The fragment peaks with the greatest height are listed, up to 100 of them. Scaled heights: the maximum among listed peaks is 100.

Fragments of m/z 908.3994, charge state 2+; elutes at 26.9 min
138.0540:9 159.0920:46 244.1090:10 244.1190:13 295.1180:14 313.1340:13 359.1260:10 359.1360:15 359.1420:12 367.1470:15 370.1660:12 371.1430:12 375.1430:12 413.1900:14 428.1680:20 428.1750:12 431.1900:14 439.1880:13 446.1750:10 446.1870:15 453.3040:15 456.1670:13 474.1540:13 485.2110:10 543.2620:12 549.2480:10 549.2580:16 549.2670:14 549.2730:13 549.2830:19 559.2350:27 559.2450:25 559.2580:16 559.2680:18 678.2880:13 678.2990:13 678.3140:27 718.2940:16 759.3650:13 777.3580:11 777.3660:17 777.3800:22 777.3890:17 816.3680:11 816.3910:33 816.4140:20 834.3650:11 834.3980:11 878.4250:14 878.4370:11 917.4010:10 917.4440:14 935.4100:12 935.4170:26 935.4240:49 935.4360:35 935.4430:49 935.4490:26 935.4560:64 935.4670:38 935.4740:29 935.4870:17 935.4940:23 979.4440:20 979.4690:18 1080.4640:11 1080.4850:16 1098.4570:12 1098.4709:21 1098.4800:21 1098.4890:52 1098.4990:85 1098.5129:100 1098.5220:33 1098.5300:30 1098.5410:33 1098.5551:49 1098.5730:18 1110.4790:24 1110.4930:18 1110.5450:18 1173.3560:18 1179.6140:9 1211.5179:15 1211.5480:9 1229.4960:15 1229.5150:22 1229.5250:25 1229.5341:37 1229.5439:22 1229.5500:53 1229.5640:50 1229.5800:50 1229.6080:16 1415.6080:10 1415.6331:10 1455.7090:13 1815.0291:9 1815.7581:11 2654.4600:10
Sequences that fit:
1) IDDGWMYGTVERTGDT (near certain)
Molecular formula: C77H114N20O29S
Calculated mass: 1814.7781 Da
Precursor mass error: +3.4 ppm
Matched intensity: 17%
Backbone bonds with an ion: 8 of 15
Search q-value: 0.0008
Protein match: LIM and SH3 domain protein 1 (LASP1, Q14847)
Precursor neutral mass: 1814.784 Da
Fragment assignments: 549.2670 (y(5)), 678.2990 (y(6)), 777.3800 (y(7)), 878.4250 (y(8)), 935.4430 (y(9)), 1098.5129 (y(10)), 1229.5439 (y(11)), 1415.6331 (y(12)), 718.2940 (b(6)), 759.3650 (y(7)-H2O), 917.4440 (y(9)-H2O), 1080.4850 (y(10)-H2O), 1211.5480 (y(11)-H2O), 159.0920 (imm. W)

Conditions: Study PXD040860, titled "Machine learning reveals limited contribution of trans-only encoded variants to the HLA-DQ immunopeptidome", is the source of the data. The sample material stems from Homo sapiens. Conditions of this sample: run type: fraction series; strain: IHW09043; material: HLA-homozygous B lymphoblastoid cells; medium: RPMI with 15% fetal bovine serum and sodium pyruvate; extract: HLA-DQ-bound peptides (SPVL3 antibody affinity eluate); fraction: RP-HPLC fraction 22. No protease step here; the peptides were measured undigested. Instrument = TripleTOF 5600.